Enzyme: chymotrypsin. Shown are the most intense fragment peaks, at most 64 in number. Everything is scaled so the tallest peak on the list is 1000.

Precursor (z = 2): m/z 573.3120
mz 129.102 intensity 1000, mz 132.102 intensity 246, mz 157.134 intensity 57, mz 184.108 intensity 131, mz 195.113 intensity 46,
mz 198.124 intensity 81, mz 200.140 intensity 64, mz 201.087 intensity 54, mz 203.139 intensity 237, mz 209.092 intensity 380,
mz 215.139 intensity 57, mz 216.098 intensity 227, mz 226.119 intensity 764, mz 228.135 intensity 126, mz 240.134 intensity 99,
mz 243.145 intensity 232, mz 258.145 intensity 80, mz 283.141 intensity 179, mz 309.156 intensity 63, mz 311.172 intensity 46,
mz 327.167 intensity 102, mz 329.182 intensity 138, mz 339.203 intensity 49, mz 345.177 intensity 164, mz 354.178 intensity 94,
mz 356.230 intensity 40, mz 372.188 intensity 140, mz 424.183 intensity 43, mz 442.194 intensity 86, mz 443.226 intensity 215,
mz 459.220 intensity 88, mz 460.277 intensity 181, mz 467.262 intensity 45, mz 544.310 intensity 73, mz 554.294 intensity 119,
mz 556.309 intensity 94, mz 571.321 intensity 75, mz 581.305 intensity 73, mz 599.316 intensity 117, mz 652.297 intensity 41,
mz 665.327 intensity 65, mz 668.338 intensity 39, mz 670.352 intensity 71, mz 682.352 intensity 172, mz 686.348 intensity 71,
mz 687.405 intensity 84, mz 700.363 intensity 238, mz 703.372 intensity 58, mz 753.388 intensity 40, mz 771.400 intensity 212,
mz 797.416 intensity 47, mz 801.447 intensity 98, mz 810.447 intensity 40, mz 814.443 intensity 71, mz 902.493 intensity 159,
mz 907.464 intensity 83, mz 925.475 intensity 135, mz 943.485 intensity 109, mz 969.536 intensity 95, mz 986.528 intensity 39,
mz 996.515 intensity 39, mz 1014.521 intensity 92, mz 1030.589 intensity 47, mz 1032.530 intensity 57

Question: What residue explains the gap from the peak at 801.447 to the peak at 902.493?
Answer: Subtraction gives 101.046, which matches the residue mass of threonine (T) (101.048).

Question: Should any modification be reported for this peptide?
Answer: Nope.

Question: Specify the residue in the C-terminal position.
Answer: Leucine or isoleucine (L/I)

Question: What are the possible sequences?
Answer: DKTNINKEAL
Certainty: 0.99
Next best: n/a

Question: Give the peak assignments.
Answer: b2-H2O = 226.12, y1 = 132.10, y2 = 203.14, internal TNIN = 443.23, y4 = 460.28, b3 = 345.18, y8 = 902.49, internal NKE = 372.19, internal TNI = 329.18, b8-H2O = 925.48, b5-H2O = 554.29, b8 = 943.49, b3-H2O = 327.17, y7 = 801.45, internal NKE-H2O = 354.18, y5-H2O = 556.31, b9 = 1014.52, b4 = 459.22, b4-NH3 = 442.19, y6 = 687.41, b7 = 814.44, b6 = 686.35, y9 = 1030.59, b7-NH3 = 797.42, internal TNI-H2O = 311.17, internal INK = 356.23, b9-H2O = 996.52, b6-H2O = 668.34, a9 = 986.53

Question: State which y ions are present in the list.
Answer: y1, y2, y4, y6, y7, y8 and y9.